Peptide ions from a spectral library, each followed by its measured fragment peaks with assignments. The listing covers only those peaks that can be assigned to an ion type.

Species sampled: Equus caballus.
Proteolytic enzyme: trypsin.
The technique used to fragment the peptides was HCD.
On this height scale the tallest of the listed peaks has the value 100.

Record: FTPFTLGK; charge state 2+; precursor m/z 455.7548
143.118	7	internal-LG-CO
147.113	19	y1
171.113	7	internal-LG
186.123	15	y2-H2O
187.108	6	y2-NH3
187.144	15	internal-TL-CO
197.128	8	internal-TL-H2O
204.134	55	y2
215.139	7	internal-TL
217.133	50	internal-PF-CO
221.128	100	a2
231.112	6	b2-H2O
245.128	42	internal-PF
249.123	29	b2
317.218	38	y3
322.692	5	y6-H2O^2
328.165	34	b3-H2O
331.697	39	y6^2
346.176	56	b3
400.255	5	y4-H2O
418.266	54	y4
459.262	8	internal-PFTL
516.283	6	internal-PFTLG
547.326	6	y5-H2O
565.333	47	y5
644.375	11	y6-H2O
662.386	82	y6
ID confidence: secure, 99%

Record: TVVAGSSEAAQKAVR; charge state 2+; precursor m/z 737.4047
143.118	3	internal-VA-CO
171.113	9	internal-VA
173.129	92	a2
175.119	15	y1
201.123	100	b2
274.187	2	y2
300.192	29	b3
345.225	4	y3
371.228	2	b4
473.320	9	y4
523.786	4	y10^2
552.296	20	y11^2
578.811	3	y12-H2O^2
587.813	29	y12^2
601.379	10	y5
637.346	26	y13^2
672.416	17	y6
743.454	25	y7
872.502	15	y8
959.524	31	y9
1046.563	24	y10
1085.573	3	y11-H2O
1103.582	72	y11
1174.617	72	y12
1273.686	32	y13
ID confidence: secure, 99%

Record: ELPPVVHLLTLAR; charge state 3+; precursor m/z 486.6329
158.092	5	y1-NH3
167.118	4	internal-PP-CO
169.133	41	internal-PV-CO
175.119	31	y1
195.113	7	internal-PP
197.128	92	internal-PV
209.140	5	internal-VH-CO
215.139	100	a2
223.155	9	internal-HL-CO
225.123	8	b2-H2O
229.129	9	y2-NH3
237.134	17	internal-VH
243.134	8	b2
246.156	7	y2
251.150	15	internal-HL
294.181	20	internal-PPV
296.197	13	internal-PVV
336.202	5	internal-VVH
342.213	4	y3-NH3
350.218	10	internal-VHL
359.240	12	y3
393.249	30	internal-PPVV
405.923	8	y11^3
412.261	34	y7^2
433.255	14	internal-PVVH
460.287	60	y4
461.795	17	y8^2
511.329	6	y9^2
530.308	39	internal-PPVVH
546.339	11	internal-PVVHL
555.363	4	y5-H2O
559.855	48	y10^2
573.371	86	y5
608.381	34	y11^2
643.390	10	internal-PPVVHL
659.423	4	internal-PVVHLL
686.455	77	y6
806.490	4	y7-NH3
823.514	81	y7
922.583	42	y8
1021.652	19	y9
1118.702	20	y10
ID confidence: secure, 99%

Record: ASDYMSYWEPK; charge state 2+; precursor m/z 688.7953
141.066	16	b2-H2O
147.113	16	y1
159.076	15	b2
159.091	34	immonium W
175.071	2	internal-SD-CO
203.066	5	internal-SD
219.080	3	internal-MS
223.108	6	internal-SY-CO
226.155	17	y2-H2O
233.093	2	internal-SY-H2O
244.165	100	y2
251.102	37	internal-SY
256.092	41	b3-H2O
267.116	9	internal-YM-CO
274.103	31	b3
279.097	11	internal-DY
288.133	2	internal-WE-CO
295.111	5	internal-YM
316.129	12	internal-WE
322.156	5	internal-YW-CO
348.119	4	internal-SDY-H2O
350.150	8	internal-YW
355.197	40	y3-H2O
364.133	9	internal-YMS-H2O
366.129	8	internal-SDY
373.208	7	y3
382.144	7	internal-YMS
419.168	3	internal-SYW-H2O
437.179	12	internal-SYW
479.189	3	internal-YWE
497.167	2	internal-SDYM
559.288	14	y4
566.225	8	internal-SYWE
568.218	5	internal-MSYW
722.350	9	y5
809.383	34	y6
940.423	21	y7
1103.488	6	y8
1218.506	5	y9
ID confidence: secure, 99%

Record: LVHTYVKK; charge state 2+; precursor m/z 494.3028
147.112	100	y1
185.165	87	a2
213.157	22	b2
275.208	27	y2
350.219	30	b3
379.221	58	y6-H2O^2
388.227	88	y6^2
402.178	26	internal-HTY
501.244	61	internal-VHTY
537.341	22	y4
638.383	35	y5
775.449	33	y6
ID confidence: secure, 99%

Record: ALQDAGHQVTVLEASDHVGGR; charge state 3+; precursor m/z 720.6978
157.133	56	a2
175.119	19	y1
185.128	12	b2
244.095	13	internal-DAG
266.125	13	internal-AGH
289.161	33	y3
388.230	27	y4
399.696	11	y8^2
525.289	100	y5
640.313	11	y6
727.350	37	y7
798.385	39	y8
821.387	19	b8
909.420	12	y9-H2O
927.426	32	y9
1003.502	20	b10-H2O
1040.511	29	y10
1121.578	11	y11-H2O
ID confidence: secure, 99%